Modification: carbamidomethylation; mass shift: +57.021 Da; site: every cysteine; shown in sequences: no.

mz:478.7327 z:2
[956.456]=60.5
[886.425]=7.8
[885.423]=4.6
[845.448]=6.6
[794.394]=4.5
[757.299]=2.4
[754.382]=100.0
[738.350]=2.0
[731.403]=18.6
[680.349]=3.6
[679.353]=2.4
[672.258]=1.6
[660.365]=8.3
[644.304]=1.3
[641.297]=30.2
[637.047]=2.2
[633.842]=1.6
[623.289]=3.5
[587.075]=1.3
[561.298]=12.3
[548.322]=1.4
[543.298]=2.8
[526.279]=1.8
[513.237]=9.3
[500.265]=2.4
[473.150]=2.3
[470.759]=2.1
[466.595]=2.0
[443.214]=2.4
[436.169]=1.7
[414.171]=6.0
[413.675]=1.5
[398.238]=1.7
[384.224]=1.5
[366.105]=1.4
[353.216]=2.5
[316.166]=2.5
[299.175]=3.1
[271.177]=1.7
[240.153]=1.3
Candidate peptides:
1. AMLQVHGGSG | 0.99
Mods: none
Molecular formula: C39H65N13O13S
Monoisotopic mass: 955.4546 Da
Error: -3.9 ppm
Backbone bonds with an ion: 7 of 9
Protein match: Basement membrane-specific heparan sulfate proteoglycan core protein (Hspg2, Q05793)
Taxon: Mus musculus
Neutral mass: 955.451 Da
Peptide ends: one end was not made by the enzyme
Annotation: y8 at 754.382, p at 956.456, y7 at 641.297, y6 at 513.237, y5 at 414.171, y9 at 885.423, b8 at 794.394, b6 at 680.349, y7-H2O at 623.289, b5 at 543.298, b3 at 316.166, y9^2 at 443.214

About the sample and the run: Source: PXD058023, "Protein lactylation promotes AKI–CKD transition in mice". The sample under study is from Mus musculus. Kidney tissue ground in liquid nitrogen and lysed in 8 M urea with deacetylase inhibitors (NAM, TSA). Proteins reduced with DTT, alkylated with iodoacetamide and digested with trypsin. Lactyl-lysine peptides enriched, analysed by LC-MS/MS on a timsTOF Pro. Experimental condition: material: kidney. Digestion enzyme: trypsin. Instrument for these spectra: timsTOF Pro. These are deconvoluted peaks, so an ion of higher charge, the precursor included, can appear at its 1+ m/z.